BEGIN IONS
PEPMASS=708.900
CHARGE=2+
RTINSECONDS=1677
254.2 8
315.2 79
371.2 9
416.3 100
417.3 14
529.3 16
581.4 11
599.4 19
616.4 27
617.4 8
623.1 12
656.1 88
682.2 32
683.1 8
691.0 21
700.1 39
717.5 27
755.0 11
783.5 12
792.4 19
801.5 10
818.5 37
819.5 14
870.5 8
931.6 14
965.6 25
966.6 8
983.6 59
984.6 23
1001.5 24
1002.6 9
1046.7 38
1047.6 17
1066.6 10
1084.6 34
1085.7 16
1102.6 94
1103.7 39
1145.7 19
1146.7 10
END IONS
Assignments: 315.2 is y3 +PAK | 416.3 is y4 +T | 529.3 is y5 +I | 616.4 is y6 +S | 717.5 is y7 +T | 818.5 is y8 +T | 931.6 is y9 +I | 1046.7 is y10 +D | 1145.7 is y11 +V | 623.1 is y12²⁺ +V | 371.2 is b4 | 599.4 is b6 +DI | 801.5 is b8 +TT | 1001.5 is b10 +SI | 1102.6 is b11 +T | 254.2 is b3-H2O | 581.4 is b6-H2O | 783.5 is b8-H2O | 870.5 is b9-H2O | 983.6 is b10-H2O | 1084.6 is b11-H2O | 700.1 is precursor-H2O²⁺ | 417.3 is y4 iso1 | 617.4 is y6 iso1 | 819.5 is y8 iso1 | 984.6 is b10-H2O iso1 | 1002.6 is b10 iso1 | 1047.6 is y10 iso1 | 1085.7 is b11-H2O iso1 | 1103.7 is b11 iso1 | 1146.7 is y11 iso1
Best match: ATVVDITTSITPAK, probability 0.99
Formula: C62H109N15O22; Calculated monoisotopic mass: 1415.7872 Da; Matched intensity: 79%; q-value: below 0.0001; Protein: Propanediol dehydratase (pduC, A0AAC9QSZ4); Residues: 99-112; Taxon: Eubacterium limosum; Measured neutral mass: 1415.785 Da; Residues the ladder does not order: A1-T2, P12-K14

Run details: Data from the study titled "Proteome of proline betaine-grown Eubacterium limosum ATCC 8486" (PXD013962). Sample source (organism): Eubacterium limosum. The sample: strain: ATCC 8486; material: cells; medium: defined medium with 50 mM proline betaine; treatment: growth substrate proline betaine. Proteins were cut into peptides with trypsin. Which instrument? Orbitrap Fusion. The fragment scans are low resolution (about ±0.5 m/z).